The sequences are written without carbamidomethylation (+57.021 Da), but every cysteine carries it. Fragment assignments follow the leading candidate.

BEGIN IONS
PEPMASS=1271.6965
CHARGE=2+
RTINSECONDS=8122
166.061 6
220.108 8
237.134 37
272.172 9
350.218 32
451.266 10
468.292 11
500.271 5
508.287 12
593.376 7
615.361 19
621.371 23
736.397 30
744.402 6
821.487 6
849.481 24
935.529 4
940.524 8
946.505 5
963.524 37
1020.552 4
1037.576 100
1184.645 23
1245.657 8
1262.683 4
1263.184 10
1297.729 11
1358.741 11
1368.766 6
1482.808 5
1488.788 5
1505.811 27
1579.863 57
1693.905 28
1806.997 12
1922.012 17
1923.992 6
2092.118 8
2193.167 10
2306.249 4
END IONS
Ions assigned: 1037.576: y9, 1579.863: y14, 963.524: b9, 237.134: b2, 350.218: b3, 736.397: b7, 1693.905: y15, 1505.811: b14, 849.481: b8, 621.371: b6, 1184.645: y10, 615.361: y5, 1922.012: y17, 508.287: b5, 1806.997: y16, 468.292: y4, 1358.741: b13, 1297.729: y11, 451.266: b4, 1263.184: p-NH3 2+, 2193.167: y20, 272.172: y2, 2092.118: y19, 940.524: y8, 1245.657: b12, 593.376: a6, 821.487: a8, 1368.766: y12, 744.402: y6, 1488.788: b14-NH3, 946.505: b9-NH3, 1482.808: y13, 1020.552: y9-NH3, 2306.249: y21, 1262.683: p-H2O 2+, 935.529: a9
Candidates:
#1 VHLTGIDINPNALFPPVEFPVPR (confident, 99%)
PTMs: none; Elemental formula: C120H184N30O31; Calculated monoisotopic mass: 2541.3744 Da; Error: +1.6 ppm; Bonds covered: 18 of 22; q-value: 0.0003; Source protein: Fatty acid synthase (Fasn, P12785); Observed mass: 2541.378 Da; Residues whose order the peaks leave open: V1-H2, P16-V17, P20-V21, P22-R23

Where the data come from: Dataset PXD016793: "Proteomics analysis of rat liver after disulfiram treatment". The sample analysed here came from Rattus norvegicus. Recorded for this sample: strain: Sprague-Dawley; material: liver; treatment: disulfiram; dose: 100 mg/kg body weight; medium: standard diet; time: 12 weeks. The protease here was trypsin. Setup: Q Exactive, HCD.